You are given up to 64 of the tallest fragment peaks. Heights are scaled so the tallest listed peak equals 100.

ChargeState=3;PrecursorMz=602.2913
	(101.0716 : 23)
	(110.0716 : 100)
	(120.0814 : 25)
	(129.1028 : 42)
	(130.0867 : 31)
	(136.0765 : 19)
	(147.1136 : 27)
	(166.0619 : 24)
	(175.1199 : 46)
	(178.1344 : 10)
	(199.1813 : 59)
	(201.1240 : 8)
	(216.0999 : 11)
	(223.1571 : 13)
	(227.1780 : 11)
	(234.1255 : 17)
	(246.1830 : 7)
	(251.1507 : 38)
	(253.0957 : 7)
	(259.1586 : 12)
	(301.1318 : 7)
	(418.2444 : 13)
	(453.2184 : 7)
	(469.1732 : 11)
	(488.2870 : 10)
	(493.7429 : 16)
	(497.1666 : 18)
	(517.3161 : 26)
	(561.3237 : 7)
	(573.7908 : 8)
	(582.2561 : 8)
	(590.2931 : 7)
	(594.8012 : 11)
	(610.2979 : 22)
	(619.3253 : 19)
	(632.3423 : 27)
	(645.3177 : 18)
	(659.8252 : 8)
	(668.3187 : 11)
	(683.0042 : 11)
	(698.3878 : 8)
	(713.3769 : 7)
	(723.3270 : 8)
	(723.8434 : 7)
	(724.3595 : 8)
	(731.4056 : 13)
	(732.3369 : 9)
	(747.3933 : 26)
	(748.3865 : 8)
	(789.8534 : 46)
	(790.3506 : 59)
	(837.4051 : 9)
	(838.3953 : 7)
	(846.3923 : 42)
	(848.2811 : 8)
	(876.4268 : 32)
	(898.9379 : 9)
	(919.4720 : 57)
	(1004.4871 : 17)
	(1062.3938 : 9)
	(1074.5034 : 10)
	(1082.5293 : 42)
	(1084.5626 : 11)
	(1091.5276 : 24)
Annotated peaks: 175.1199 -> y1+ +R, 418.2444 -> y3+ +KD, 517.3161 -> y4+ +V, 259.1586 -> y4++, 632.3423 -> y5+ +D, 731.4056 -> y6+ +V, 919.4720 -> y8+ +GM, 1082.5293 -> y9+ +Y, 610.2979 -> y10++ +H, 732.3369 -> y12++ +ED, 789.8534 -> y13++ +D, 846.3923 -> y14++ +L, 227.1780 -> b2+ +IL, 723.3270 -> b6+, 199.1813 -> a2+, 253.0957 -> int. DH, 301.1318 -> int. HY, 497.1666 -> int. DEDH, 110.0716 -> imm H, 136.0765 -> imm Y, 790.3506 -> y13++ isotope
Rank 1: ILDEDHYGMVDVKDR
Assignment confidence: 99%
Monoisotopic mass: 1803.8461 Da
Mass error: +3.3 ppm
Explained intensity: 51%
Bond coverage: 11 of 14
Organism: Saccharomyces cerevisiae
Stretches of unproven order: E4-D5, G8-M9, K13-D14

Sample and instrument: This sample is of Saccharomyces cerevisiae origin. Sample conditions: material: mitochondria; genotype: wild type; method: Orbitrap Exploris 480, DDA positive mode. Proteins were proteolysed with trypsin. Fragment ions were generated by HCD.